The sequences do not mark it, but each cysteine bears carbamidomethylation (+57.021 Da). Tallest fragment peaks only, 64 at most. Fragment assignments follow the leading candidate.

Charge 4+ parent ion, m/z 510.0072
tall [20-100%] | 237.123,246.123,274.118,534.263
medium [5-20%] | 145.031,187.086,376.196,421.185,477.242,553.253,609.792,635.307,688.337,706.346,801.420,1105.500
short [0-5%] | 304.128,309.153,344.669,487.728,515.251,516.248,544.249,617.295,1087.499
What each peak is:
* 309.153 = y6-H2O++
* 344.669 = y7-H2O++
* 376.196 = y3
* 477.242 = y4
* 487.728 = b8++
* 516.248 = y5-H2O
* 534.263 = y5
* 544.249 = b9-H2O++
* 553.253 = b9++
* 609.792 = b10++
* 617.295 = y6-H2O
* 635.307 = y6
* 688.337 = y7-H2O
* 706.346 = y7
* 801.420 = y8-H2O
* 1087.499 = b9-H2O
* 1105.500 = b9
Top hit: EKHSLTDYMIIATGTSNR
ID confidence: 90%
Chemical formula: C86H141N25O30S | Monoisotopic mass: 2035.9997 Da | Error: +0.0 ppm | Cleavages seen: 8 of 17 | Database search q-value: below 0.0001 | Neutral mass: 2036.000 Da

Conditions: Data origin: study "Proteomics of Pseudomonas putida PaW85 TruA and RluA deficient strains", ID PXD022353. The biological source of the sample is Pseudomonas putida KT2440. Recorded for this sample: strain: PaW85 (KT2440 isogenic); material: whole cells; genotype: truA deletion; medium: M9 glucose + casamino acids; time: mid-log phase. Digestion protease: trypsin. MS used: LTQ Orbitrap XL.